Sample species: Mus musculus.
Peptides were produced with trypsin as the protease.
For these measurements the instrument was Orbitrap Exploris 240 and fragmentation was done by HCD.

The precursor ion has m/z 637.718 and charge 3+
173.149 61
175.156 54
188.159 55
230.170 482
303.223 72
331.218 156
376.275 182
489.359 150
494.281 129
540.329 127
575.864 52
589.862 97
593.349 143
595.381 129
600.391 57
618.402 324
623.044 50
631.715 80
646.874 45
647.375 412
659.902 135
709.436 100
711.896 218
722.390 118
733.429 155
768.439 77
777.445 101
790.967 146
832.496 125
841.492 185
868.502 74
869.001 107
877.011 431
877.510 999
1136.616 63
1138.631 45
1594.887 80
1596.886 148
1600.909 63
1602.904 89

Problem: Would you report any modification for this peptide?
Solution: Yes. Present: a TMT 6/10/11-plex tag on the N-terminus, a TMT 6/10/11-plex tag on K5 and a TMT 6/10/11-plex tag on K10.

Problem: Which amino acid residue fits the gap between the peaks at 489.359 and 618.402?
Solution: The distance between the peaks is 129.043, which fits the residue mass of glutamate (E), 129.043.

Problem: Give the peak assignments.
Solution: [(230.170, "cleaved tag"), (303.223, "a1"), (331.218, "b1"), (376.275, "y1"), (489.359, "y2"), (494.281, "b2"), (540.329, "b5^2+"), (589.862, "b6^2+"), (593.349, "b3"), (595.381, "y6^2+"), (600.391, "y3-H2O"), (618.402, "y3"), (631.715, "precursor-H2O^3+"), (647.375, "b7^2+"), (659.902, "y7^2+"), (709.436, "y8^2+"), (711.896, "b8^2+"), (722.390, "b4"), (733.429, "y4"), (768.439, "b9^2+"), (790.967, "y9^2+"), (832.496, "y5")]

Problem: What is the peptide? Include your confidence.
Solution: (tmt)-TYVEK(tmt)VDELK(tmt) [confident, 99%]